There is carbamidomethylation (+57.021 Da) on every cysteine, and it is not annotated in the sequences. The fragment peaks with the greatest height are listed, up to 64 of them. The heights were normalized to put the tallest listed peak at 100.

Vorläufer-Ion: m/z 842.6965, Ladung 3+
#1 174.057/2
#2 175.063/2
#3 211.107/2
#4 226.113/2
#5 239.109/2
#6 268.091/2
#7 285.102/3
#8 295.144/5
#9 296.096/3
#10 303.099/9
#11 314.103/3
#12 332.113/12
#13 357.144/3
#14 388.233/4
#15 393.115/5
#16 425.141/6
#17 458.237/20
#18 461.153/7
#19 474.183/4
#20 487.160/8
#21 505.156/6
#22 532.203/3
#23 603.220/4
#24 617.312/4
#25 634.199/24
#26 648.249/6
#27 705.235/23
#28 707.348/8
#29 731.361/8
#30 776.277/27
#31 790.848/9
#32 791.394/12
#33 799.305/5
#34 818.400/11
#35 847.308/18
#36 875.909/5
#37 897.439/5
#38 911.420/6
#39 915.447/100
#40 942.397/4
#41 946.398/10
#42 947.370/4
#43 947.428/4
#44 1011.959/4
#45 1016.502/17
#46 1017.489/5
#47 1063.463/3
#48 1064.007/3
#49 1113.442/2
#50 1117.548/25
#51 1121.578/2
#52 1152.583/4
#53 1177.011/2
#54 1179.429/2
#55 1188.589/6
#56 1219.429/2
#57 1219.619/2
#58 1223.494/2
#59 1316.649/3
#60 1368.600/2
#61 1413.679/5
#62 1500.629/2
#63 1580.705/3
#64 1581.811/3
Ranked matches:
- [Acetyl]-MESDEAAAVS[Phospho]PQATTPSGGTGASGPK	0.99
Calculated monoisotopic mass: 2525.0629 Da
Share of listed intensity explained: 73%
Cleavages seen: 16 of 25
Source protein: WD-40 repeat-containing protein MSI4 (MSI4, O22607)
Organism: Arabidopsis thaliana
Precursor neutral mass: 2525.068 Da
Order not fixed by the main ion series: S3-D4, G18-K26
Peak assignments: 731.361 -> y9+, 818.400 -> y10+, 915.447 -> y11+, 458.237 -> y11++, 1016.502 -> y12+, 1117.548 -> y13+, 1188.589 -> y14+, 1316.649 -> y15+, 1413.679 -> y16+, 707.348 -> y16++, 1580.705 -> y17+, 790.848 -> y17++, 875.909 -> y19++, 911.420 -> y20++, 1177.011 -> y25++, 174.057 -> b1+, 303.099 -> b2+, 505.156 -> b4+, 634.199 -> b5+, 705.235 -> b6+, 776.277 -> b7+, 847.308 -> b8+, 946.398 -> b9+, 897.439 -> y11-H2O+, 1581.811 -> y18-H3PO4+, 791.394 -> y18-H3PO4++, 393.115 -> internal-S[Phospho]PQ, 461.153 -> internal-ESDE

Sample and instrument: Origin (species): Arabidopsis thaliana. Proteolysis: trypsin. The measurements were made on TripleTOF 5600.